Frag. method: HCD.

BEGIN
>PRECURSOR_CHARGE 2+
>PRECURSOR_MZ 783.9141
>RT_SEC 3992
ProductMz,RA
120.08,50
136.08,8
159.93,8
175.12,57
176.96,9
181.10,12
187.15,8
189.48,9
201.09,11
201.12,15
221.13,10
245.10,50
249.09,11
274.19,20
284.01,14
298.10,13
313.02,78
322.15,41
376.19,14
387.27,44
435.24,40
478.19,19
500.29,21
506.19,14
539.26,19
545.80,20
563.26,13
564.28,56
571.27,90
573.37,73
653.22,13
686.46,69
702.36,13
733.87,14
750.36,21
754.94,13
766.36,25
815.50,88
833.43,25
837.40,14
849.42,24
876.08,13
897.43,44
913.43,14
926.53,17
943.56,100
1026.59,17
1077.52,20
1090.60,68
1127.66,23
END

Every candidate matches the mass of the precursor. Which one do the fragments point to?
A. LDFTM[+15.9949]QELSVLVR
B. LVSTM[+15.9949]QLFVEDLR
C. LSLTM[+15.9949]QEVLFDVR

Option A. The b and y ion matches total 10 for A, 1 for B and 3 for C.

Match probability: 0.99
Assignments: 120.08 [imm(F)] | 175.12 [y1] | 201.12 [a2] | 249.09 [internal TM[+15.9949]] | 274.19 [y2] | 376.19 [b3] | 387.27 [y3] | 506.19 [internal TM[+15.9949]QE] | 545.80 [y9++] | 573.37 [y5] | 686.46 [y6] | 815.50 [y7] | 926.53 [y8-NH3] | 943.56 [y8] | 1026.59 [y9-CH4SO] | 1090.60 [y9]